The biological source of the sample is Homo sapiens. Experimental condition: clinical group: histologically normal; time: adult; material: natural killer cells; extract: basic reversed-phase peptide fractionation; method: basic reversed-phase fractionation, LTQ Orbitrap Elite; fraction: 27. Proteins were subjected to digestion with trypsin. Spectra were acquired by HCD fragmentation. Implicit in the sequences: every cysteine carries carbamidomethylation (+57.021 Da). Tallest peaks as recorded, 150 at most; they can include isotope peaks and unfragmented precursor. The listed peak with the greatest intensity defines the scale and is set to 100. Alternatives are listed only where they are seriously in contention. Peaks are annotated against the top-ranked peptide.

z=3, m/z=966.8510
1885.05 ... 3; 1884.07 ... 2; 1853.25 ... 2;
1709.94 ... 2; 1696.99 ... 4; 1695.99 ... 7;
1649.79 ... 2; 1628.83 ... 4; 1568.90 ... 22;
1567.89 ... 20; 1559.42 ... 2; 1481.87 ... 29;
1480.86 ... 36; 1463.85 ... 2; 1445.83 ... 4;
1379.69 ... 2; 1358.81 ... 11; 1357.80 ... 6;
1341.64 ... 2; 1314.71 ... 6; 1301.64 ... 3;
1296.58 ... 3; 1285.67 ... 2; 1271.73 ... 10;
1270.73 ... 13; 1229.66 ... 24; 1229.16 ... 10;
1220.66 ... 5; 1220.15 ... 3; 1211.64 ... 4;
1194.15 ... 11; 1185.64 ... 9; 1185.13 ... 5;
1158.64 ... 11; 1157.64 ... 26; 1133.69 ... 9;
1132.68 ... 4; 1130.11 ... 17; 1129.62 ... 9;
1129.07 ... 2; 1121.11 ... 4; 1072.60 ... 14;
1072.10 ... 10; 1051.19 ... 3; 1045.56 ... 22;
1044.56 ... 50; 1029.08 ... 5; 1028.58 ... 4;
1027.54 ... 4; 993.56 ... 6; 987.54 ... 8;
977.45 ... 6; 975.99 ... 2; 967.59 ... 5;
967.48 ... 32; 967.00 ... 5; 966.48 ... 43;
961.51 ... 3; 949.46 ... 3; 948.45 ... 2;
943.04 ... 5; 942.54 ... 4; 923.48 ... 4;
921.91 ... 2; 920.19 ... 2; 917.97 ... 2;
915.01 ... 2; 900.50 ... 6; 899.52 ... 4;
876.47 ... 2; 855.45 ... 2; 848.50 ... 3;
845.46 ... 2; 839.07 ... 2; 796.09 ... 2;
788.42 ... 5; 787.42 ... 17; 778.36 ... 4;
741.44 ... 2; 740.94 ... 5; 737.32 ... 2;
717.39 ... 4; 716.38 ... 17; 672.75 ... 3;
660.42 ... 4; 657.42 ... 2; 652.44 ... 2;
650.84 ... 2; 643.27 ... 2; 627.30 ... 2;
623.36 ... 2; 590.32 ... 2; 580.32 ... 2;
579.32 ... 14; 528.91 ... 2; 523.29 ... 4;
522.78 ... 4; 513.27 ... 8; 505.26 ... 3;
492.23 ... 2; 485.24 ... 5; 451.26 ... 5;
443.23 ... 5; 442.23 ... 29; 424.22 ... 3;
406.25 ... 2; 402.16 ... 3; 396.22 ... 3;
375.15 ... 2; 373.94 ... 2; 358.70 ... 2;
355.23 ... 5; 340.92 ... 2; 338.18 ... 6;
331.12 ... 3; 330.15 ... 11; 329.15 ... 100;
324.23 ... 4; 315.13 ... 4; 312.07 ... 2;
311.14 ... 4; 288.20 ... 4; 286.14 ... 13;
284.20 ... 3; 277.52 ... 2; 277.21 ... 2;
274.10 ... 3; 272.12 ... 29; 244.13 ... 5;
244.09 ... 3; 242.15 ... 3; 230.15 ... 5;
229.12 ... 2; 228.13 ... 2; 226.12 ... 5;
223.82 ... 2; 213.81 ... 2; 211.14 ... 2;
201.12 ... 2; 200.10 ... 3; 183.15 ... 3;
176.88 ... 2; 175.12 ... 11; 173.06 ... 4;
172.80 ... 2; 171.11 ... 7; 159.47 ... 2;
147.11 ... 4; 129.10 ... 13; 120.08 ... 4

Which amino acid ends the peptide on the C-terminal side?
Arginine, i.e. R.

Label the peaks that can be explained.
175.12 is y1; 338.18 is y2; 451.26 is y3; 579.32 is y4; 716.38 is y5; 358.70 is y5++; 787.42 is y6; 900.50 is y7; 987.54 is y8; 1044.56 is y9; 522.78 is y9++; 1157.64 is y10; 1270.73 is y11; 1480.86 is y13; 740.94 is y13++; 1567.89 is y14; 1695.99 is y15; 848.50 is y15++; 1884.07 is y17; 942.54 is y17++; 1028.58 is y19++; 1072.10 is y20++; 1129.62 is y21++; 1229.16 is y23++; 876.47 is y25+++; 272.12 is b2; 329.15 is b3; 442.23 is b4; 513.27 is b5; 1027.54 is y9-NH3; 1463.85 is y13-NH3; 1121.11 is y21-NH3++; 1185.13 is y22-NH3++; 1220.15 is y23-H2O++; 1220.66 is y23-NH3++; 311.14 is b3-H2O; 424.22 is b4-H2O; 244.13 is a2; 171.11 is int(LG); 183.15 is int(PI-CO); 200.10 is int(AQ); 201.12 is int(SL); 211.14 is int(PI); 230.15 is int(TK); 242.15 is int(QI); 244.09 is int(QD); 274.10 is int(DSA); 284.20 is int(LGL); 315.13 is int(AQD); 324.23 is int(PIL); 331.12 is int(QDS); 355.23 is int(LGLA); 375.15 is int(DSAT); 402.16 is int(AQDS); 330.15 is b3 13C; 443.23 is b4 13C; 523.29 is y9++ 13C; 580.32 is y4 13C; 717.39 is y5 13C; 741.44 is y13++ 13C; 788.42 is y6 13C; 943.04 is y17++ 13C; 1029.08 is y19++ 13C; 1045.56 is y9 13C; 1072.60 is y20++ 13C; 1130.11 is y21++ 13C; 1158.64 is y10 13C; 1185.64 is y22-NH3++ 13C; 1229.66 is y23++ 13C; 1271.73 is y11 13C; 1481.87 is y13 13C; 1568.90 is y14 13C; 1696.99 is y15 13C

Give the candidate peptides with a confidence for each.
[Carbamyl]-DLGLAQDSATSTKSPILLGSLAHQIYR (confident, 99%)